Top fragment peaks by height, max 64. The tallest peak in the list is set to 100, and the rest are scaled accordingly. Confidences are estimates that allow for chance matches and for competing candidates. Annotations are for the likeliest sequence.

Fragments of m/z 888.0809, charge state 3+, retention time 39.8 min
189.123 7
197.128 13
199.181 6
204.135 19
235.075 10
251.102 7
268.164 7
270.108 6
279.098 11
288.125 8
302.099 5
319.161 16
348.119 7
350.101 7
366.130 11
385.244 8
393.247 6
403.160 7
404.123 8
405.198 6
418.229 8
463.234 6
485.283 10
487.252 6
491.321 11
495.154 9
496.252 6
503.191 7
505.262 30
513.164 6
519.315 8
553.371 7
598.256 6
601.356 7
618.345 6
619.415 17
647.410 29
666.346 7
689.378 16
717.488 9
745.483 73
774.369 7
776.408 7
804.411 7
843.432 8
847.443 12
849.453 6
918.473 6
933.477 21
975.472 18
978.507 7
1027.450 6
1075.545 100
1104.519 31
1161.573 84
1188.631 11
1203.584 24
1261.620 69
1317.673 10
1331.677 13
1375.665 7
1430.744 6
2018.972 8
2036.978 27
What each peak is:
y(2) +GK: 204.135
y(3) +D: 319.161
y(4) +V: 418.229
y(5) +S: 505.262
y(6) +I: 618.345
y(7) +A: 689.378
y(8) +D: 804.411
y(10) +GN: 975.472
y(11) +E: 1104.519
y(12) +V: 1203.584
y(13) +K: 1331.677
y(13)++: 666.346
y(14) +V: 1430.744
y(20): 2036.978
y(21)++ +L: 1075.545
b(2) +YD: 279.098
b(3) +S: 366.130
b(4) +M[Oxidation]: 513.164
y(5)-H2O: 487.252
y(20)-H2O: 2018.972
b(3)-H2O: 348.119
b(4)-H2O: 495.154
a(2): 251.102
int SM[Oxidation]: 235.075
int DAD: 302.099
int DSM[Oxidation]: 350.101
Top candidate: YDSM[Oxidation]LGTFDADVKVEGNDAISVDGK, very high, 99%
Precursor mass error: +3.5 ppm
Neutral mass: 2661.221 Da
Residues the ladder does not order: Y1-D2, G6-D11, G16-N17, G24-K25

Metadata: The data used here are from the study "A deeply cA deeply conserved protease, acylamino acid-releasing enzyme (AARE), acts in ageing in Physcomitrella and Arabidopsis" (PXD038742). The proteins were cleaved with trypsin. The instrument was Q Exactive.